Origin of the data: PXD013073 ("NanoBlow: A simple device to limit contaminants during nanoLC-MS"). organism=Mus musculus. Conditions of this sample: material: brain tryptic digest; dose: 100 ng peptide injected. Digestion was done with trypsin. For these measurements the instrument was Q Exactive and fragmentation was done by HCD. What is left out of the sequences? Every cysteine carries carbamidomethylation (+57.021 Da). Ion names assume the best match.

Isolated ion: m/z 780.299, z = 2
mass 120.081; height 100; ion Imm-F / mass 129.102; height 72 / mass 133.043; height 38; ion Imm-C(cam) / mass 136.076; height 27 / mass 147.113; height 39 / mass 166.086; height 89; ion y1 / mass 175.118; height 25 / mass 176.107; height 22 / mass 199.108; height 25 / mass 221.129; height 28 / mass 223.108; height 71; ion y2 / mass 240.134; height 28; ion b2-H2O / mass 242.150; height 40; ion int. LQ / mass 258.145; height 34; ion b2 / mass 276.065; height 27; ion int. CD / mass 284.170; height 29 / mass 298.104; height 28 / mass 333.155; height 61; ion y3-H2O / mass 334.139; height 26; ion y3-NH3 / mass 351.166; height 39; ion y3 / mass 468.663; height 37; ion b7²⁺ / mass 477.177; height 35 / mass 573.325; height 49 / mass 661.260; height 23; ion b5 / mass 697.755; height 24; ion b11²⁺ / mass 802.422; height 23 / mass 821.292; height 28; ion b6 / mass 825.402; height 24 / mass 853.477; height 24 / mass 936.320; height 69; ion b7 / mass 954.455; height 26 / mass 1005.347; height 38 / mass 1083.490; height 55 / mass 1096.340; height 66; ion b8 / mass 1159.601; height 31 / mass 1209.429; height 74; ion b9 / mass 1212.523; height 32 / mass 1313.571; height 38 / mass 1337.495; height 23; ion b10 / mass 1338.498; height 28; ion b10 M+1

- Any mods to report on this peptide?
  No, none to report.

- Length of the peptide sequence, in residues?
  12 residues in total.

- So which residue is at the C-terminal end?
  Phenylalanine [F].

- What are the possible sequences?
  KECENCDCLQGF
Confidence in the match: confident

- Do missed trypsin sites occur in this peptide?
  Cleavage was missed after K1, for a total of 1.

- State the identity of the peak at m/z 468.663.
  m/z 468.663 = b7²⁺; the first 7 residues (KECENCD), charge 2+.

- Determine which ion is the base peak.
  Identity of m/z 120.081: Imm-F - the immonium ion of phenylalanine.